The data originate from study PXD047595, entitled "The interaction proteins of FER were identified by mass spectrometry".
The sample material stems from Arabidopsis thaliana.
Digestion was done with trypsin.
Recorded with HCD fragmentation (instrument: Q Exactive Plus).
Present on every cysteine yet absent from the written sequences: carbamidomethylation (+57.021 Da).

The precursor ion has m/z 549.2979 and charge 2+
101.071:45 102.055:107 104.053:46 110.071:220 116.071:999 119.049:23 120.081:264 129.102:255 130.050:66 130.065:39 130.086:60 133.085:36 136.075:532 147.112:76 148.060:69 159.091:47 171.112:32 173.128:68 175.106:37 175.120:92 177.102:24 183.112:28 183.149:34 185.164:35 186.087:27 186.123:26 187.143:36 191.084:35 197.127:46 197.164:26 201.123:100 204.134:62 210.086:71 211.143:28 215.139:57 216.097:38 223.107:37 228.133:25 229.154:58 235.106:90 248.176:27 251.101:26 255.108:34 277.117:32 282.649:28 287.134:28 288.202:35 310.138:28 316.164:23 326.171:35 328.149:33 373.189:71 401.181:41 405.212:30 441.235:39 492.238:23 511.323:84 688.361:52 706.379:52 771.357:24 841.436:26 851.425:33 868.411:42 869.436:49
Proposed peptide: KFETLSYLP - 95%
Modifications: none; Chemical formula: C53H80N10O15; Bond coverage: 4 of 8; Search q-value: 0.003; Precursor neutral mass: 1096.581 Da; Residues the ladder does not order: K1-E3, T4-S6
Fragment ions:
ion	m/z
y1	116.071
y2	229.154
b3	405.212
b6	706.379
b7	869.436
y2-H2O	211.143
b6-H2O	688.361
b7-H2O	851.425
a2	248.176
a7	841.436
internal LS-CO	173.128
internal LS-H2O	183.112
internal TL-CO	187.143
internal TL-H2O	197.127
internal LS	201.123
internal TL	215.139
internal SY-CO	223.107
internal SY	251.101
internal FE	277.117
E immonium	102.055
F immonium	120.081
Y immonium	136.075